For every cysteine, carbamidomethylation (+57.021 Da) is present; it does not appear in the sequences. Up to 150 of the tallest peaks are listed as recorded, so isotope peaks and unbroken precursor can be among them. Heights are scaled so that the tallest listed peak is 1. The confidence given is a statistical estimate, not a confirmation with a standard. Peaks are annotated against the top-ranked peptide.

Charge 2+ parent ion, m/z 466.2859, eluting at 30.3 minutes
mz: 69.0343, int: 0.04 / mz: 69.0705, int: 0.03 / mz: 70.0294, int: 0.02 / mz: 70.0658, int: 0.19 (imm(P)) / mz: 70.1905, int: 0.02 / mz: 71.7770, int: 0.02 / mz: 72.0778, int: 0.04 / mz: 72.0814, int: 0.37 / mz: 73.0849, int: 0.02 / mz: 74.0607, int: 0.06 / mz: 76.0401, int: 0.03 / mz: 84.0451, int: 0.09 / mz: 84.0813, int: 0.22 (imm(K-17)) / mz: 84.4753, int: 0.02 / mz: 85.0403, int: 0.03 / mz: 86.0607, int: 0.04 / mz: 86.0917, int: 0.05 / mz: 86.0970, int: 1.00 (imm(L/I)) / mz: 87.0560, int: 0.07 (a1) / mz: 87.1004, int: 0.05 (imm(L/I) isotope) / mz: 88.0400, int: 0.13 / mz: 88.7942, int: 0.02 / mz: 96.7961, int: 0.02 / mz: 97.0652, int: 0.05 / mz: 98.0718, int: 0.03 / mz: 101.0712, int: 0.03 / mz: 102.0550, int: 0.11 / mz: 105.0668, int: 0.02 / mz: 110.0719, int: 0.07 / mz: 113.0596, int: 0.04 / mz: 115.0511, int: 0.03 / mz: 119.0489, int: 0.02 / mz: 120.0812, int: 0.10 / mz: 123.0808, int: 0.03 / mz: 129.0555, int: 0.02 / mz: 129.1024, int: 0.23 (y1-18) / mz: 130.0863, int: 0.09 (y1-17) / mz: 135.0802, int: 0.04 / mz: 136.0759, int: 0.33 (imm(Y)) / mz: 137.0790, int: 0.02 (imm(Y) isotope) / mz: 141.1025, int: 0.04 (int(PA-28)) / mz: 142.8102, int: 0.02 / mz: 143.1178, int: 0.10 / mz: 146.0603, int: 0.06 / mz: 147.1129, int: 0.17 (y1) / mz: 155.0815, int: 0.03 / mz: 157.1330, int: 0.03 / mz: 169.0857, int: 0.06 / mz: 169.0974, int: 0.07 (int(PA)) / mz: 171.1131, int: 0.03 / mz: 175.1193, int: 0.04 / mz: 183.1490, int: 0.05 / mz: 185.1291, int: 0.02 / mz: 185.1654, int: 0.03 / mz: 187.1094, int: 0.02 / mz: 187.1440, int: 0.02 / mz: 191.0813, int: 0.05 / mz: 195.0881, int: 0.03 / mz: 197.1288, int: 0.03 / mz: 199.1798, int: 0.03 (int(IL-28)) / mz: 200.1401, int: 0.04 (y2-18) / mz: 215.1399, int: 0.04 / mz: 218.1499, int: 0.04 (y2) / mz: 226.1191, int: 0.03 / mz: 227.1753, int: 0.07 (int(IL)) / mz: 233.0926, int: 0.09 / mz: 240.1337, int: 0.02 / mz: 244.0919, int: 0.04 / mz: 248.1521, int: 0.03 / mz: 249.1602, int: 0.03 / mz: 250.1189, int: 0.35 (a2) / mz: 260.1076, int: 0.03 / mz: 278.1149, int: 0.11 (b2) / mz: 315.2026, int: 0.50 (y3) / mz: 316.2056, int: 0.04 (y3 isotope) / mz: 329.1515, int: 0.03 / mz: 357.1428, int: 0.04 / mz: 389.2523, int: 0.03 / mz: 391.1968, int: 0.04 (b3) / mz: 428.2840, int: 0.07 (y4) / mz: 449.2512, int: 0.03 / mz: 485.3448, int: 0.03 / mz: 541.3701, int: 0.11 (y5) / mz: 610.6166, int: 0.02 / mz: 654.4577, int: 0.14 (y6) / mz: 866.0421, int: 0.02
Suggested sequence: NYILLPAK
Reliability: 99%
Other contenders: n/a
Modifications: none
Elemental formula: C45H74N10O11
Calculated mass: 930.5539 Da
Mass error: +3.6 ppm
Taxon: Anaerostipes caccae
Stretches of unproven order: N1-Y2

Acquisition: The study's record names Anaerostipes caccae and Pseudoramibacter alactolyticus. Sample conditions: material: cells; time: mid-exponential phase. Proteolysis was carried out with trypsin. MS/MS on Q Exactive, fragmentation by HCD.